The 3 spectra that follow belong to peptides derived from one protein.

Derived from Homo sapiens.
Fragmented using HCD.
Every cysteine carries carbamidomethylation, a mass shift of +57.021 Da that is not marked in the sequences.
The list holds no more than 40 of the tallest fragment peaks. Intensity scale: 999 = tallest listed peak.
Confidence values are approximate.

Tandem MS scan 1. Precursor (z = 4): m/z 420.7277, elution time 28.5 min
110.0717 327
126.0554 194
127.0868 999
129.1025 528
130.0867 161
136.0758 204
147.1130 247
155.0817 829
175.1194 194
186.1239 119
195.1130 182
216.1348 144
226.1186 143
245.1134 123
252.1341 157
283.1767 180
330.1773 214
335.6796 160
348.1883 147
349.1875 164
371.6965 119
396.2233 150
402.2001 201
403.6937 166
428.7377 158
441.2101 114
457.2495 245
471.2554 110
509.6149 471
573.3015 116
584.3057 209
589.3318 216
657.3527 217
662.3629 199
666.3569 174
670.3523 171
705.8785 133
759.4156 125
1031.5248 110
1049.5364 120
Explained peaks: 127.0868: a2; 129.1025: y1-H2O; 130.0867: y1-NH3; 147.1130: y1; 155.0817: b2; 186.1239: int. GK; 195.1130: int. PP; 216.1348: y2-H2O; 226.1186: int. PQ; 252.1341: b3; 283.1767: int. PGK; 330.1773: y4-H2O; 335.6796: y7 2+; 348.1883: y4; 349.1875: b4; 428.7377: b9 2+; 457.2495: b10 2+; 573.3015: y6; 657.3527: y14-H2O 2+; 666.3569: y14 2+; 670.3523: y7; 705.8785: y15-H2O 2+; 1031.5248: y11-H2O; 1049.5364: y11
Assignment: GPPPPGKPQGPPPQGGSK
Confidence: 99%

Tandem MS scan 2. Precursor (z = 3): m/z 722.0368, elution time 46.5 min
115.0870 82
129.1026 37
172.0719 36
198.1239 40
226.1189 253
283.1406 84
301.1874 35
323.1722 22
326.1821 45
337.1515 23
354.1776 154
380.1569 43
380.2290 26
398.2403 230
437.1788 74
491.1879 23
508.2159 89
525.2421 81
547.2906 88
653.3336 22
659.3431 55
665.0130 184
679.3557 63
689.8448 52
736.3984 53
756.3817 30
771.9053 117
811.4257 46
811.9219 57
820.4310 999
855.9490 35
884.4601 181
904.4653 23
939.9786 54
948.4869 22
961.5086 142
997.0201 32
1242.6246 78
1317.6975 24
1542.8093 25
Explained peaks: 129.1026: y1-H2O; 172.0719: b2; 198.1239: int. PQ-CO; 226.1189: int. PQ; 283.1406: int. PQG; 301.1874: y3; 323.1722: int. PPQ; 354.1776: int. PQGA; 380.1569: b4-NH3; 380.2290: y4-H2O; 398.2403: y4; 437.1788: b5-NH3; 508.2159: b6-NH3; 525.2421: b6; 659.3431: y14 2+; 665.0130: y21 3+; 736.3984: y8; 771.9053: y16 2+; 811.4257: y17-H2O 2+; 811.9219: y17-NH3 2+; 820.4310: y17 2+; 855.9490: y18 2+; 884.4601: y19 2+; 939.9786: y20-NH3 2+; 948.4869: y20 2+; 961.5086: y10; 997.0201: y21 2+; 1317.6975: y14; 1542.8093: y16
Assignment: GNPQGAPPQGGNKPQGPPSPPGK
Confidence: 99%

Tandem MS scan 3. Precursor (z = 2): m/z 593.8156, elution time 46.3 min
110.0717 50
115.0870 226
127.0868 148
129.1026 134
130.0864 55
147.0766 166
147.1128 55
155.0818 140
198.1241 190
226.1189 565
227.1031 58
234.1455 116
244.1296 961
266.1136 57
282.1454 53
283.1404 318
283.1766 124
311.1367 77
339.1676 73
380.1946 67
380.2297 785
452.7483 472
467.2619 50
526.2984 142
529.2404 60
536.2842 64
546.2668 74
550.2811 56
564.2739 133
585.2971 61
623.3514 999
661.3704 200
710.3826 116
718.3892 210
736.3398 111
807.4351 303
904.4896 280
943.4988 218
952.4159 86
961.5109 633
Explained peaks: 127.0868: int. GP-CO; 147.0766: y1; 155.0818: int. GP; 198.1241: a2; 226.1189: b2; 227.1031: y2-NH3; 244.1296: y2; 266.1136: b3-NH3; 282.1454: int. PPS; 283.1404: b3; 283.1766: int. PGK; 339.1676: int. GPPS; 380.1946: b4; 380.2297: int. PPGK; 452.7483: y9 2+; 526.2984: y5; 536.2842: y11-H2O 2+; 546.2668: b6-H2O; 564.2739: b6; 585.2971: parent-NH3 2+; 623.3514: y6; 710.3826: y7; 807.4351: y8; 904.4896: y9; 943.4988: b10; 961.5109: y10
Assignment: PQGPPSPPGKPQ
Confidence: 99%

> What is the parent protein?
Basic salivary proline-rich protein 2 (PRB2, P02812).

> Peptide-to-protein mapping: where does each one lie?
GNPQGAPPQGGNKPQGPPSPPGK (34-56), PQGPPSPPGKPQ (47-58), GPPPPGKPQGPPPQGGSK (276-293).

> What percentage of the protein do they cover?
The covered part amounts to 43 of 416 residues (10%).